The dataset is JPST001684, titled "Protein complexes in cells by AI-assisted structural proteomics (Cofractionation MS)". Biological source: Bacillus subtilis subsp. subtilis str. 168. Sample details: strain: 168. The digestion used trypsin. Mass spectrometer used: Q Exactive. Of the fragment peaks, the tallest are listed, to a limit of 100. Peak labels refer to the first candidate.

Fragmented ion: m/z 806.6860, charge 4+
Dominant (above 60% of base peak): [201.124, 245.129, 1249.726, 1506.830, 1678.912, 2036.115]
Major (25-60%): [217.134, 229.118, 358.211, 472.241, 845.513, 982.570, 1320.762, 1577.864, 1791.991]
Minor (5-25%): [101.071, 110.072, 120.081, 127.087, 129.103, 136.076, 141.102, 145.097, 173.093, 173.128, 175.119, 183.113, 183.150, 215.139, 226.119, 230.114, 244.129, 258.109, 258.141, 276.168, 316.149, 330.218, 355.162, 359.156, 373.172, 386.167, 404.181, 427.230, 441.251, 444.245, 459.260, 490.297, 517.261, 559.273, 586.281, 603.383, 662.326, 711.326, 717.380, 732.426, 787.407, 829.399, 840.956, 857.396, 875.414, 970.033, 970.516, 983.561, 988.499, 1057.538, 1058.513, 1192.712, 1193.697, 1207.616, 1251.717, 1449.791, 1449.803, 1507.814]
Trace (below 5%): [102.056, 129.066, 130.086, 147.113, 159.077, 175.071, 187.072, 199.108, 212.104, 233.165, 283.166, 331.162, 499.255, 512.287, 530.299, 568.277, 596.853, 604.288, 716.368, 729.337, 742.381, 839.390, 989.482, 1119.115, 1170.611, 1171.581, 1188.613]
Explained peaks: y_1 175.119 | y_2 276.168 | y_4 490.297 | y_5 603.383 | y_6 732.426 | y_7 845.513 | y_8 982.570 | y_10 1192.712 | y_10(2+) 596.853 | y_11 1249.726 | y_12 1320.762 | y_13 1449.803 | y_14 1506.830 | y_15 1577.864 | y_16 1678.912 | y_17 1791.991 | y_18(2+) 970.033 | y_19 2036.115 | b_2 229.118 | b_3 316.149 | b_4 373.172 | b_5 472.241 | b_6 559.273 | b_9 875.414 | b_10 988.499 | b_12 1188.613 | b_4-18 355.162 | b_8-18 729.337 | b_9-18 857.396 | b_11-17 1058.513 | b_12-18 1170.611 | b_12-17 1171.581 | a_2 201.124 | a_5 444.245 | internal-AG 129.066 | internal-TA-28 145.097 | internal-GE-28 159.077 | internal-TA 173.093 | internal-SS 175.071 | internal-GE 187.072 | internal-TQ-18 212.104 | internal-IT 215.139 | internal-PF-28 217.134 | internal-AGP 226.119 | internal-TQ 230.114 | internal-SGV 244.129 | internal-PF 245.129 | internal-AGE 258.109 | internal-SGVS 331.162 | internal-LPF 358.211 | internal-TAGE 359.156 | internal-PFIT 459.260 | internal-PFITA 530.299 | immonium Q 101.071 | immonium E 102.056 | immonium H 110.072 | immonium F 120.081
Rank 1: DLSGVSSTQISLPFITAGEAGPLHLELTLTR, confident
Modifications: none
Calculated mass: 3222.7136 Da
Error: +0.4 ppm
Backbone bonds with an ion: 24 of 30
Organism: Bacillus subtilis
Residues whose order the peaks leave open: D1-L2, S7-Q9, S11-L12, P22-L23, T28-L29